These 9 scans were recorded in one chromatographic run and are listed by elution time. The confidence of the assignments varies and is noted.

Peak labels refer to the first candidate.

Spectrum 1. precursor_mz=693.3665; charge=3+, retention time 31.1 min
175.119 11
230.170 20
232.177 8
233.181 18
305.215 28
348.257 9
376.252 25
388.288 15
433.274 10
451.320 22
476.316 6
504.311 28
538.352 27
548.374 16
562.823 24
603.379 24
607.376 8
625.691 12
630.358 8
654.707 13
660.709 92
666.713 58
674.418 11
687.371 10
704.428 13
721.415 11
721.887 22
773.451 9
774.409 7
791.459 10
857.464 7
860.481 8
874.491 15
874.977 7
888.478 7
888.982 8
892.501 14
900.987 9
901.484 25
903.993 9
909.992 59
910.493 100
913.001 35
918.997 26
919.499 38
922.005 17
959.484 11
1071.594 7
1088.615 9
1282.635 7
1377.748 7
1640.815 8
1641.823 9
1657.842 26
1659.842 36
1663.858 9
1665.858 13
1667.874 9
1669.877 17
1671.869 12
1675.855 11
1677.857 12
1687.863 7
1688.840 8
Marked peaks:
| m/z | ion |
|---|---|
| 451.320 | y1 |
| 538.352 | y2 |
| 376.252 | b1 |
| 433.274 | b2 |
| 504.311 | b3 |
| 603.379 | b4 |
| 704.428 | b5 |
| 791.459 | b6 |
| 892.501 | b7 |
| 630.358 | b10^2 |
| 687.371 | b11^2 |
| 607.376 | y3-H3PO4 |
| 721.415 | y4-H3PO4 |
| 1088.615 | y7-H3PO4 |
| 1377.748 | y10-H3PO4 |
| 773.451 | b6-H2O |
| 874.491 | b7-H2O |
| 721.887 | b12-H3PO4^2 |
| 348.257 | a1 |
| 476.316 | a3 |
| 660.709 | precursor-H3PO4^3 |
| 305.215 | cleaved tag |
Best candidate: [TMTpro]-AGAVTSTPNRNS[Phospho]SK[TMTpro] - secure
Modifications: a TMTpro tag on the N-terminus, phosphorylation on S12 and a TMTpro tag on K14 | Molecular formula: C71[13C]14H147N22[15N]4O31P | Calculated monoisotopic mass: 2077.0814 Da | Protein's organism: Homo sapiens | Residues the ladder does not order: P8-R10

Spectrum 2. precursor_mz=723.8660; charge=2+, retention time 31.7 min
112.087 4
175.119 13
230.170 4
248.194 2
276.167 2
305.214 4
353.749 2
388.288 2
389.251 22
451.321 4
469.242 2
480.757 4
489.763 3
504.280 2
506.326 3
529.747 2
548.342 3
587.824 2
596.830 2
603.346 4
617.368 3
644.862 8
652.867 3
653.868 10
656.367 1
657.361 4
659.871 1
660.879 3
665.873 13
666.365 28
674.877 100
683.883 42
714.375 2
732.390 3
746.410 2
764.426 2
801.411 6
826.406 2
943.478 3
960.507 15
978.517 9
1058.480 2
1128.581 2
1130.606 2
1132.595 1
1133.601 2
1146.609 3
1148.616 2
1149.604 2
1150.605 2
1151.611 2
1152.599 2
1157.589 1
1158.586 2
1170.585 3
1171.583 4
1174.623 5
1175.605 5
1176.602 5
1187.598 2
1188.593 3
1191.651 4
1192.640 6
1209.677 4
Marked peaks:
| m/z | ion |
|---|---|
| 175.119 | y1 |
| 276.167 | y2 |
| 389.251 | y3 |
| 504.280 | y4 |
| 603.346 | y5 |
| 732.390 | y6 |
| 1058.480 | b6 |
| 529.747 | b6^2 |
| 714.375 | y6-H2O |
| 801.411 | y7-H3PO4 |
| 617.368 | b3-H3PO4 |
| 746.410 | b4-H3PO4 |
| 960.507 | b6-H3PO4 |
| 480.757 | b6-H3PO4^2 |
| 587.824 | b8-H3PO4^2 |
| 674.877 | precursor-H3PO4^2 |
| 112.087 | R-NH3 immonium |
| 305.214 | cleaved tag |
Best candidate: [TMTpro]-SRS[Phospho]EVDLTR - probable
Modifications: a TMTpro tag on the N-terminus and phosphorylation on S3 | Molecular formula: C50[13C]7H101N16[15N]2O23P | Calculated monoisotopic mass: 1445.7200 Da | Protein's organism: Homo sapiens | Residues the ladder does not order: S1-S3

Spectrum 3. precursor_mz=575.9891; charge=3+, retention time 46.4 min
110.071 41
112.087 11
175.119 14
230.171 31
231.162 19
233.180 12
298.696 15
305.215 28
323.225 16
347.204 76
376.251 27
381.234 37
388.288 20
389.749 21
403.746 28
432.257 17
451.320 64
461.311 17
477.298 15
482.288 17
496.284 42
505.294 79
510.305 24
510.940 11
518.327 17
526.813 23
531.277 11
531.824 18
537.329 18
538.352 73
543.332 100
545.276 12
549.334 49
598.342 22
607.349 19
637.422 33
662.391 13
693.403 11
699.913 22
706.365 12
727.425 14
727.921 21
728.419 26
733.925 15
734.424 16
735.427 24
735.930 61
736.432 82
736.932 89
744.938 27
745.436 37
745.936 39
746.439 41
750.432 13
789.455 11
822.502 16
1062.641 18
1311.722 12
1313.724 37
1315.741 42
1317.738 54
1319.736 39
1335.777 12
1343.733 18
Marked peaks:
| m/z | ion |
|---|---|
| 451.320 | y1 |
| 538.352 | y2 |
| 637.422 | y3 |
| 822.502 | y5 |
| 231.162 | b1^2 |
| 545.276 | b6^2 |
| 607.349 | b2-NH3 |
| 693.403 | b3-H3PO4 |
| 347.204 | b3-H3PO4^2 |
| 403.746 | b4-H3PO4^2 |
| 432.257 | b5-H3PO4^2 |
| 496.284 | b6-H3PO4^2 |
| 543.332 | precursor-H3PO4^3 |
| 112.087 | R-NH3 immonium |
| 305.215 | cleaved tag |
Best candidate: [TMTpro]-RYS[Phospho]LGQVSK[TMTpro] - secure
Modifications: a TMTpro tag on the N-terminus, phosphorylation on S3 and a TMTpro tag on K9 | Molecular formula: C61[13C]14H127N16[15N]4O23P | Calculated monoisotopic mass: 1724.9472 Da | Protein's organism: Homo sapiens | Residues the ladder does not order: Y2-L4, G5-Q6

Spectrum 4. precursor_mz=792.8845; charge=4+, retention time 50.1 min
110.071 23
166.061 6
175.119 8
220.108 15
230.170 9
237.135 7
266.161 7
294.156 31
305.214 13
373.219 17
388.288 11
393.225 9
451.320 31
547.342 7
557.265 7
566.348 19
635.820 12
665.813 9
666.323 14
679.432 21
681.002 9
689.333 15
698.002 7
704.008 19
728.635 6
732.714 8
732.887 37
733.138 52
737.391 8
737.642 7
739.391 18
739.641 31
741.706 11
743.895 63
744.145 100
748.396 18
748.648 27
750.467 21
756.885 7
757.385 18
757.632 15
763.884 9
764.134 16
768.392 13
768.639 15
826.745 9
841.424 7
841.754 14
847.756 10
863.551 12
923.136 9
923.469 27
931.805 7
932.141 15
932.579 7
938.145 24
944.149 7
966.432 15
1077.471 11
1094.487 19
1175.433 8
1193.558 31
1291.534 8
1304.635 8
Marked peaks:
| m/z | ion |
|---|---|
| 451.320 | y1 |
| 566.348 | y2 |
| 679.432 | y3 |
| 750.467 | y4 |
| 863.551 | y5 |
| 547.342 | b2 |
| 635.820 | b8^2 |
| 756.885 | b10^2 |
| 932.579 | y6-H3PO4 |
| 768.392 | precursor-H3PO4^4 |
| 110.071 | H immonium |
| 305.214 | cleaved tag |
| 768.639 | precursor-H3PO4^4 iso1 |
Best candidate: [TMTpro]-LEGEHERDLESTS[Phospho]RDS[Phospho]LALDK[TMTpro] - uncertain or [TMTpro]-LEGEHERDLES[Phospho]TSRDS[Phospho]LALDK[TMTpro] - outside chance or [TMTpro]-LEGEHERDLEST[Phospho]SRDS[Phospho]LALDK[TMTpro] - outside chance
Too few site-determining ions to place the modification firmly.

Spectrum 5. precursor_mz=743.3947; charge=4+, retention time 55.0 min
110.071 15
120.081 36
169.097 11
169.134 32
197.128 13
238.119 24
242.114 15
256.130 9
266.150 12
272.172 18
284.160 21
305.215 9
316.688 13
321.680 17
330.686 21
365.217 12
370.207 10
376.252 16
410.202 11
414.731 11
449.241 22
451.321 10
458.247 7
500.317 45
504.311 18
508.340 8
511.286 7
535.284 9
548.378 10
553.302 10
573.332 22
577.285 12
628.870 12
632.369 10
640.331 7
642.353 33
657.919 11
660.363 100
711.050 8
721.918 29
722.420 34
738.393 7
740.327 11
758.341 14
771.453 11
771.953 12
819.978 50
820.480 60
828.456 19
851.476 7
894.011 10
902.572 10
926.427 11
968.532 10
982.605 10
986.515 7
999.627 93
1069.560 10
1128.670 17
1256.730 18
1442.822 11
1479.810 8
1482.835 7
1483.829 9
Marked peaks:
| m/z | ion |
|---|---|
| 272.172 | y2 |
| 902.572 | y5 |
| 999.627 | y6 |
| 500.317 | y6^2 |
| 1128.670 | y7 |
| 1256.730 | y8 |
| 628.870 | y8^2 |
| 1442.822 | y10 |
| 721.918 | y10^2 |
| 771.453 | y11^2 |
| 819.978 | y12^2 |
| 376.252 | b1 |
| 504.311 | b2 |
| 758.341 | b4 |
| 926.427 | b6 |
| 982.605 | y6-NH3 |
| 573.332 | b3-H3PO4 |
| 660.363 | b4-H3PO4 |
| 740.327 | b4-H2O |
| 828.456 | b6-H3PO4 |
| 986.515 | b8-H3PO4 |
| 169.097 | int. PA |
| 169.134 | int. PV-CO |
| 197.128 | int. PV |
| 238.119 | int. SPA-H2O |
| 256.130 | int. SPA |
| 266.150 | int. PVS-H2O |
| 284.160 | int. PVS |
| 511.286 | int. PVSVQ |
| 640.331 | int. PVSVQE |
| 120.081 | F immonium |
| 305.215 | cleaved tag |
| 722.420 | y10^2 iso1 |
| 771.953 | y11^2 iso1 |
| 820.480 | y12^2 iso1 |
Best candidate: [TMTpro]-AQS[Phospho]SPASATFPVSVQEPPTK[TMTpro]PR - favoured or [TMTpro]-AQSS[Phospho]PASATFPVSVQEPPTK[TMTpro]PR - outside chance
Too few site-determining ions to place the modification firmly.
Protein's organism: Homo sapiens

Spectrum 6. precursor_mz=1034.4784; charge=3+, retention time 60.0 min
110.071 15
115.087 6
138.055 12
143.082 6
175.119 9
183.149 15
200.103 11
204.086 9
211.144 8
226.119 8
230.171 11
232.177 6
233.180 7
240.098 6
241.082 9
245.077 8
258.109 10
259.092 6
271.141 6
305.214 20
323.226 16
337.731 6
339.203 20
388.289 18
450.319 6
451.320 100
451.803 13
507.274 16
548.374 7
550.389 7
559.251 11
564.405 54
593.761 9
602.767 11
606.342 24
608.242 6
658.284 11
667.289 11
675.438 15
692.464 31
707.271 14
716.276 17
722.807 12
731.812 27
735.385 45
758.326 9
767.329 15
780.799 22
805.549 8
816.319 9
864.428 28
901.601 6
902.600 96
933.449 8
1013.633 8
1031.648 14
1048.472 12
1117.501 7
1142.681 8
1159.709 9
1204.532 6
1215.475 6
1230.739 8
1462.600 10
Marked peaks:
| m/z | ion |
|---|---|
| 451.320 | y1 |
| 564.405 | y2 |
| 692.464 | y3 |
| 805.549 | y4 |
| 902.600 | y5 |
| 451.803 | y5^2 |
| 1031.648 | y6 |
| 1159.709 | y7 |
| 1230.739 | y8 |
| 507.274 | b2 |
| 606.342 | b3 |
| 735.385 | b4 |
| 864.428 | b5 |
| 675.438 | y3-NH3 |
| 1013.633 | y6-H2O |
| 1142.681 | y7-NH3 |
| 933.449 | b6-H3PO4 |
| 1048.472 | b7-H3PO4 |
| 1215.475 | b8-H3PO4 |
| 115.087 | int. AA-CO |
| 143.082 | int. AA |
| 183.149 | int. PL-CO |
| 200.103 | int. AQ |
| 211.144 | int. PL |
| 240.098 | int. QE-H2O |
| 241.082 | int. EE-H2O |
| 258.109 | int. QE |
| 259.092 | int. EE |
| 271.141 | int. AAQ |
| 339.203 | int. PLQ |
| 305.214 | cleaved tag |
Best candidate: [TMTpro]-SDVEES[Phospho]DS[Phospho]SEEAAAAQEPLQLK[TMTpro] - probable or [TMTpro]-SDVEES[Phospho]DSS[Phospho]EEAAAAQEPLQLK[TMTpro] - outside chance
Too few site-determining ions to place the modification firmly.
Modifications: a TMTpro tag on the N-terminus, phosphorylation on S6, phosphorylation on S8 and a TMTpro tag on K22 | Molecular formula: C111[13C]14H205N27[15N]4O55P2 | Calculated monoisotopic mass: 3100.4024 Da | Protein's organism: Homo sapiens | Residues the ladder does not order: S1-D2, S6-A14

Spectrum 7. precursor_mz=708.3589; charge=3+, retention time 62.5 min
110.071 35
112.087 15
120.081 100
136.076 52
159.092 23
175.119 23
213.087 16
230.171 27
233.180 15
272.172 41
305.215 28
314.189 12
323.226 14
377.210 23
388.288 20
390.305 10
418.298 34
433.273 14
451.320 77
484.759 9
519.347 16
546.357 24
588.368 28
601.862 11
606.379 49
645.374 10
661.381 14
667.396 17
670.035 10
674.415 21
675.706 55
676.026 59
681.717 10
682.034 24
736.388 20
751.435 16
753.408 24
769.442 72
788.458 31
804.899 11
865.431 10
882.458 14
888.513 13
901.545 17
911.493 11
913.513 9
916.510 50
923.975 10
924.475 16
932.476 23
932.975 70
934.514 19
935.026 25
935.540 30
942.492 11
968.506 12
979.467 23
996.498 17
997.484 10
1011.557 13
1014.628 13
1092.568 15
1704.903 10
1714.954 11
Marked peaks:
| m/z | ion |
|---|---|
| 175.119 | y1 |
| 272.172 | y2 |
| 314.189 | y5^2 |
| 418.298 | b1 |
| 519.347 | b2 |
| 606.379 | b3 |
| 769.442 | b4 |
| 916.510 | b5 |
| 753.408 | y7-H3PO4 |
| 377.210 | y7-H3PO4^2 |
| 882.458 | y8-H3PO4 |
| 996.498 | y9-H3PO4 |
| 588.368 | b3-H2O |
| 751.435 | b4-H2O |
| 390.305 | a1 |
| 888.513 | a5 |
| 675.706 | precursor-H3PO4^3 |
| 112.087 | R-NH3 immonium |
| 120.081 | F immonium |
| 136.076 | Y immonium |
| 305.215 | cleaved tag |
Best candidate: [TMTpro]-ITSYFLNEGS[Phospho]QARPR - secure
Modifications: a TMTpro tag on the N-terminus and phosphorylation on S10 | Molecular formula: C84[13C]7H145N24[15N]2O30P | Calculated monoisotopic mass: 2122.0533 Da | Protein's organism: Homo sapiens | Residues the ladder does not order: L6-S10, Q11-R13

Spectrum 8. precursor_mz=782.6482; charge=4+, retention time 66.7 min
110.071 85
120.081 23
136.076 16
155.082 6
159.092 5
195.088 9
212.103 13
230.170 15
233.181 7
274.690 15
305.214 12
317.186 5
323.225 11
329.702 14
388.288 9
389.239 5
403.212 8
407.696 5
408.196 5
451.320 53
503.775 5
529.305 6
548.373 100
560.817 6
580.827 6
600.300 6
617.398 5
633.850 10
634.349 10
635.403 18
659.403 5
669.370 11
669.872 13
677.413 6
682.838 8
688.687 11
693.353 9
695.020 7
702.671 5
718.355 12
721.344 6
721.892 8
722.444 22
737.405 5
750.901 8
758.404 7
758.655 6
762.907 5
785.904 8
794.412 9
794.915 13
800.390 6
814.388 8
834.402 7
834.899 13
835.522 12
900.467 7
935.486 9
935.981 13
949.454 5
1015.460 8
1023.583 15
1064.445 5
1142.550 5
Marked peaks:
| m/z | ion |
|---|---|
| 451.320 | y1 |
| 548.373 | y2 |
| 274.690 | y2^2 |
| 635.403 | y3 |
| 722.444 | y4 |
| 835.522 | y5 |
| 1023.583 | y7 |
| 580.827 | y8^2 |
| 721.892 | y12^2 |
| 682.838 | b9^2 |
| 718.355 | b10^2 |
| 721.344 | b18^3 |
| 617.398 | y3-H2O |
| 329.702 | b3-H3PO4^2 |
| 503.775 | b7-H3PO4^2 |
| 600.300 | b8-H2O^2 |
| 633.850 | b9-H3PO4^2 |
| 669.370 | b10-H3PO4^2 |
| 750.901 | b11-H3PO4^2 |
| 794.412 | b12-H3PO4^2 |
| 834.402 | b12-H2O^2 |
| 834.899 | b12-NH3^2 |
| 935.486 | b16-H3PO4^2 |
| 155.082 | int. PG |
| 195.088 | int. HG |
| 212.103 | int. PGG |
| 110.071 | H immonium |
| 120.081 | F immonium |
| 136.076 | Y immonium |
| 305.214 | cleaved tag |
| 634.349 | b9-H3PO4^2 iso1 |
| 669.872 | b10-H3PO4^2 iso1 |
| 794.915 | b12-H3PO4^2 iso1 |
| 935.981 | b16-H3PO4^2 iso1 |
Best candidate: [TMTpro]-RQS[Phospho]FGGSLFAYSPGGAHGMLSSPK[TMTpro] - probable or [TMTpro]-RQSFGGS[Phospho]LFAYSPGGAHGMLSSPK[TMTpro] - outside chance
Too few site-determining ions to place the modification firmly.
Modifications: a TMTpro tag on the N-terminus, phosphorylation on S3 and a TMTpro tag on K24 | Molecular formula: C124[13C]14H214N33[15N]4O41PS | Calculated monoisotopic mass: 3126.5607 Da | Protein's organism: Homo sapiens | Residues the ladder does not order: R1-F9, Y11-S12, P13-A16

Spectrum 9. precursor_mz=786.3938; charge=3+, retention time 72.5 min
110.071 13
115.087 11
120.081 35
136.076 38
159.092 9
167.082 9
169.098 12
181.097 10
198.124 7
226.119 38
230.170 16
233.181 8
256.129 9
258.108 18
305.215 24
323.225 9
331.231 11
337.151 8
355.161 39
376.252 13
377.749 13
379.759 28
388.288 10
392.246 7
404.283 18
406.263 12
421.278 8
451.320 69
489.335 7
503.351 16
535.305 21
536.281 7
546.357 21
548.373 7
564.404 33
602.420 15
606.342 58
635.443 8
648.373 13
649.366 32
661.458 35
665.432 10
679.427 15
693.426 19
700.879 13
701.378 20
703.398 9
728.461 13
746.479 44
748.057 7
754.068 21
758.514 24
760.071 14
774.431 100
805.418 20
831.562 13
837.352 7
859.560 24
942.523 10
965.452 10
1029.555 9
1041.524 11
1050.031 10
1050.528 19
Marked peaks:
| m/z | ion |
|---|---|
| 451.320 | y1 |
| 564.404 | y2 |
| 661.458 | y3 |
| 331.231 | y3^2 |
| 758.514 | y4 |
| 379.759 | y4^2 |
| 859.560 | y5 |
| 536.281 | b2 |
| 649.366 | b3 |
| 421.278 | y5-H2O^2 |
| 805.418 | b5-H3PO4 |
| 120.081 | F immonium |
| 305.215 | cleaved tag |
Best candidate: [TMTpro]-C[Carbamidomethyl]ALSS[Phospho]PS[Phospho]LAFTPPIK[TMTpro] - uncertain or [TMTpro]-C[Carbamidomethyl]ALS[Phospho]SPS[Phospho]LAFTPPIK[TMTpro] - outside chance or [TMTpro]-C[Carbamidomethyl]ALSS[Phospho]PSLAFT[Phospho]PPIK[TMTpro] - outside chance or [TMTpro]-C[Carbamidomethyl]ALS[Phospho]S[Phospho]PSLAFTPPIK[TMTpro] - outside chance
Too few site-determining ions to place the modification firmly.
Protein's organism: Homo sapiens

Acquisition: organism=Homo sapiens. Conditions of this sample: strain: HEC-50B; material: cells; time: 12 days culture; extract: phosphopeptides (Fe-NTA enrichment); mixed conditions: wild type and MAPK14 knockout, 2D monolayer and 3D spheroid; fraction: 4. The digesting enzyme was trypsin. Data were collected with HCD fragmentation on Orbitrap Exploris 480.